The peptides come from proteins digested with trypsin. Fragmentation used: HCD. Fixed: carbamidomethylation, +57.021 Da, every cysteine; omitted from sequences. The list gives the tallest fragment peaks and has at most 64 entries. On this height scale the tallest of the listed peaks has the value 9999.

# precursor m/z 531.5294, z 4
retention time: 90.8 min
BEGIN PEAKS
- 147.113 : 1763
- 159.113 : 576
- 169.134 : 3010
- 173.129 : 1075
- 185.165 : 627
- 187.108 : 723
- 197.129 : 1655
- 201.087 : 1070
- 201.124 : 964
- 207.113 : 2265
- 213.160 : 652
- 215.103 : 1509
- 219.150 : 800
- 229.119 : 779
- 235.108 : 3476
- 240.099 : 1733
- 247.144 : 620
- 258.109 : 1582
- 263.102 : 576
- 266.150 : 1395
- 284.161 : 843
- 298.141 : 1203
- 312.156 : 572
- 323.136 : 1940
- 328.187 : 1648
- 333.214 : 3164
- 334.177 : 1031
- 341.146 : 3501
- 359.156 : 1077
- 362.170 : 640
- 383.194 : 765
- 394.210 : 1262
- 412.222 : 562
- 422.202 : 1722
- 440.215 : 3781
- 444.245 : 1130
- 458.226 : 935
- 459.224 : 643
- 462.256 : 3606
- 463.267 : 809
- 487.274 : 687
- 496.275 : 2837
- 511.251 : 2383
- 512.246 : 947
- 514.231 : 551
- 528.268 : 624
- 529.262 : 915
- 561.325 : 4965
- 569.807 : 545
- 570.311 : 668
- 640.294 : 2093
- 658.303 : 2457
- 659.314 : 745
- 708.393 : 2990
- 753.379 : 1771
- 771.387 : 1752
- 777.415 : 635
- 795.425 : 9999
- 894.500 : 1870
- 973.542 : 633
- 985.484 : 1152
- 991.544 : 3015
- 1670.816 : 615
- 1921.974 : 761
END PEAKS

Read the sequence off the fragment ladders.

The neutral mass is 2122.088 Da for the 4+ precursor at m/z 531.5294.

From the C-terminus, the y series, with water plus one proton (19.018) as its origin:
y1 147.113: +128.095 = K
y3 333.214: +186.101 = a gap that may be S + V (this step gives no order)
y4 462.256: +129.042 = E
y5 561.325: +99.069 = V
y6 708.393: +147.068 = F
y7 795.425: +87.032 = S
y8 894.500: +99.075 = V
y9 991.544: +97.044 = P
How far from the last y ion to MH+? 1131.55 = an open gap

b ladder from the N-terminus, baseline proton = 1.007:
b2 258.109: +257.102 = a gap that may be A + W, or C(+57.02) + P, or E + Q (this step gives no order)
b3 359.156: +101.047 = T
b4 458.226: +99.070 = V
b5 529.262: +71.036 = A
b6 658.303: +129.041 = E
b7 771.387: +113.084 = L/I
b9 985.484: +214.097 = a gap that may be D + V (this step gives no order)

Across the two ladders, b 985.484 to the complement of y 991.544: 147.08 = F

That gives {257.102}TVAEL{214.097}FPVSFVE{186.101}K; these steps do not settle the rest. L stands for leucine or isoleucine, which have the same mass.

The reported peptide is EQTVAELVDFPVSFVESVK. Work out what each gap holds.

257.102 = EQ (calculated 257.101)
214.097 = VD (calculated 214.095)
186.101 = SV (calculated 186.100)
Peptide mass: 2122.083 Da (calculated).

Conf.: 99%
Explained peaks:
147.113 y(1)
159.113 internal VS-CO
169.134 internal PV-CO
173.129 internal TV-CO
185.165 internal LV-CO
187.108 internal VS
197.129 internal PV
201.087 internal AE
201.124 internal TV
207.113 internal SF-CO
213.160 internal LV
215.103 internal VD
219.150 internal FV-CO
229.119 internal VE
235.108 internal SF
240.099 b(2)-H2O
247.144 internal FV
258.109 b(2)
263.102 internal DF
266.150 internal PVS-H2O
284.161 internal PVS
328.187 internal LVD
333.214 y(3)
334.177 internal VSF
341.146 b(3)-H2O
359.156 b(3)
362.170 internal VDF
440.215 b(4)-H2O
444.245 y(4)-H2O
458.226 b(4)
459.224 internal VDFP
462.256 y(4)
487.274 y(9)-H2O++
496.275 y(9)++
511.251 b(5)-H2O
529.262 b(5)
561.325 y(5)
569.807 y(10)++
570.311 y(10)++ isotope
640.294 b(6)-H2O
658.303 b(6)
708.393 y(6)
753.379 b(7)-H2O
771.387 b(7)
777.415 y(7)-H2O
795.425 y(7)
894.500 y(8)
973.542 y(9)-H2O
985.484 b(9)
991.544 y(9)